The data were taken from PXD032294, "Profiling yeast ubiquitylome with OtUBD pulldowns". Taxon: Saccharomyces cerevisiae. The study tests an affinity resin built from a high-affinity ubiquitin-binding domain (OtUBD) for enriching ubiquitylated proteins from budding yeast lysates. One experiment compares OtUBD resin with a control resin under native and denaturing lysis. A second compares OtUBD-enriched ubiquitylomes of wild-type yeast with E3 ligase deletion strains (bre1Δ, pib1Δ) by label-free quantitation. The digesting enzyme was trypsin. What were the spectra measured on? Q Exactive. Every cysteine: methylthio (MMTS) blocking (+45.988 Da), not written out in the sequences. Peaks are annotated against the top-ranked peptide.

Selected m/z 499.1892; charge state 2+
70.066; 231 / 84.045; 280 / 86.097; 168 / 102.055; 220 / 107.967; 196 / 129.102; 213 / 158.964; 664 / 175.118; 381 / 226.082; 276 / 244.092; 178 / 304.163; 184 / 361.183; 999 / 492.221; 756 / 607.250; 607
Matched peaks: 175.118 y1, 304.163 y2, 361.183 y3, 492.221 y4, 607.250 y5, 244.092 b2, 226.082 b2-H2O, 102.055 a1, 84.045 immonium E-H2O
Shortlist:
1. ENM[Oxidation]DMGER: 0.99
Molecular formula: C36H60N12O17S2 | Monoisotopic mass: 996.3641 Da | Matched intensity: 72% | Cleavages seen: 6 of 7 | Source protein: ATP-dependent rRNA helicase RRP3 (RRP3, P38712) | Position in protein: 494-501 | Measured neutral mass: 996.364 Da | Order not fixed by the main ion series: E1-N2